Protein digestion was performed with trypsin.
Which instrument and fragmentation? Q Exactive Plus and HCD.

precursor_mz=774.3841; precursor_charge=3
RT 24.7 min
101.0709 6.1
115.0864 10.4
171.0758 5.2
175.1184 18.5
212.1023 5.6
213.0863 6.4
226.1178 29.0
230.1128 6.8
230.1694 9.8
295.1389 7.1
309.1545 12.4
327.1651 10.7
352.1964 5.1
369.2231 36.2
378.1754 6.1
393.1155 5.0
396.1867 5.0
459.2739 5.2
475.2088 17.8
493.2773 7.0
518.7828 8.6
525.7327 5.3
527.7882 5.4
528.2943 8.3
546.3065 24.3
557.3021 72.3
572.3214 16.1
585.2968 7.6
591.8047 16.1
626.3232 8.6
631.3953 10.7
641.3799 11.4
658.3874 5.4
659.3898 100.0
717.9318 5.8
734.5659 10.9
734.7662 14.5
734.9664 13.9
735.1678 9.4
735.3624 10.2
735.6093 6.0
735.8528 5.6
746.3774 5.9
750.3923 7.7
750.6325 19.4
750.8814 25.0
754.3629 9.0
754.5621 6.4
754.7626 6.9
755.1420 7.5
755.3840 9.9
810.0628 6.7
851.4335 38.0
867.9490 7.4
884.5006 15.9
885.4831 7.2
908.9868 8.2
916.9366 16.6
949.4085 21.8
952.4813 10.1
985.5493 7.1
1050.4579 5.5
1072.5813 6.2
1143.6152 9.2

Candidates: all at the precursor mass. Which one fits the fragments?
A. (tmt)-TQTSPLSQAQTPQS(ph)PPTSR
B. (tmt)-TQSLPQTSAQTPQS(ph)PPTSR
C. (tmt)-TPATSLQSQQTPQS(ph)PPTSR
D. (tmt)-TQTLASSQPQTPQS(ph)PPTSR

B.

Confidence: near certain
Fragment assignments:
659.39	b4
557.30	y5
851.43	y8-H3PO4
226.12	int PQ
546.31	b3
949.41	y8
175.12	y1
475.21	y8^2
884.50	b6
309.15	int PQT-H2O
641.38	b4-H2O
327.17	int PQT
631.40	a4
952.48	y9-H3PO4
230.17	whole tag
1143.62	b9
626.32	y6-H3PO4
528.29	b3-H2O
985.55	b7
230.11	int QT
1072.58	b8
101.07	imm. Q
212.10	int QT-H2O
1050.46	y9
525.73	y9^2
459.27	b2
393.12	int PQS(ph)